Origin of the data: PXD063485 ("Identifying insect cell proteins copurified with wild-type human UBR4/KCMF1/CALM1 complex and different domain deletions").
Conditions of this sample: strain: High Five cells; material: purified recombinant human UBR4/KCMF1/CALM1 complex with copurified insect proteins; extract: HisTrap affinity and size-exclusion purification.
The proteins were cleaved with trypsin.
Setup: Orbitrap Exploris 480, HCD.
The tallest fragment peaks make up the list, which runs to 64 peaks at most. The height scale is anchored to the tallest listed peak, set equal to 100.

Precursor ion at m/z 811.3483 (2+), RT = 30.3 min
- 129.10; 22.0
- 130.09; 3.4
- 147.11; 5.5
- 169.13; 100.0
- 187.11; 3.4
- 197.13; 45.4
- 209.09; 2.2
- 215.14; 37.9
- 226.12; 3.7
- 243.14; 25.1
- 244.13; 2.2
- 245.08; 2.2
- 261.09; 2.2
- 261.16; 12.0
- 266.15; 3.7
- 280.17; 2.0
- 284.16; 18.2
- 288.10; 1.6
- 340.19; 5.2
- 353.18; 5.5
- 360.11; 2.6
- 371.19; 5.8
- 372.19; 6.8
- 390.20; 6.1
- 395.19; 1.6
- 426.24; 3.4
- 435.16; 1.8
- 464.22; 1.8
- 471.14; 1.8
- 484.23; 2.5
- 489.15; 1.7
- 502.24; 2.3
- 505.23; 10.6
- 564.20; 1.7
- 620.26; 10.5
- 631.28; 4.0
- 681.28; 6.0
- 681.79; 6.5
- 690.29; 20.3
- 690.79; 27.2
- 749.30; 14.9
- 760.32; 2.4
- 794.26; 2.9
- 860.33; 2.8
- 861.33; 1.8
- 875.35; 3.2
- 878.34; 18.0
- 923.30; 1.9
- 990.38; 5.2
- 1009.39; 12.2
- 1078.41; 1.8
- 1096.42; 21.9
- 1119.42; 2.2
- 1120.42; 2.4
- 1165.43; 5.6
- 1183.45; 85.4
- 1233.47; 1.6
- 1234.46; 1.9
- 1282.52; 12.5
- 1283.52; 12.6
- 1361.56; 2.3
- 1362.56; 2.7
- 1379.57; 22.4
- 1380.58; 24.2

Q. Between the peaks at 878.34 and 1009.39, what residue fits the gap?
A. The peaks are 131.05 apart, matching methionine (M) with residue mass 131.04.

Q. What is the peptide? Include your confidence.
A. LEPVSSMEEDDENK (99%)

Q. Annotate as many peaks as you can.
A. 147.11 y1 | 261.16 y2 | 390.20 y3 | 505.23 y4 | 620.26 y5 | 749.30 y6 | 878.34 y7 | 1009.39 y8 | 1096.42 y9 | 1183.45 y10 | 1282.52 y11 | 1379.57 y12 | 690.29 y12 2+ | 243.14 b2 | 340.19 b3 | 1361.56 b12 | 129.10 y1-H2O | 130.09 y1-NH3 | 244.13 y2-NH3 | 372.19 y3-H2O | 860.33 y7-H2O | 1078.41 y9-H2O | 1165.43 y10-H2O | 681.28 y12-H2O 2+ | 215.14 a2 | 169.13 PV-CO internal | 187.11 VS internal | 197.13 PV internal | 245.08 ED internal | 261.09 ME internal | 266.15 PVS-H2O internal | 284.16 PVS internal | 360.11 EDD internal | 371.19 PVSS internal | 435.16 SSME internal | 489.15 EEDD internal | 502.24 PVSSM internal | 631.28 PVSSME internal | 681.79 y12-H2O 2+ M+1 | 690.79 y12 2+ M+1 | 1283.52 y11 M+1 | 1362.56 b12 M+1 | 1380.58 y12 M+1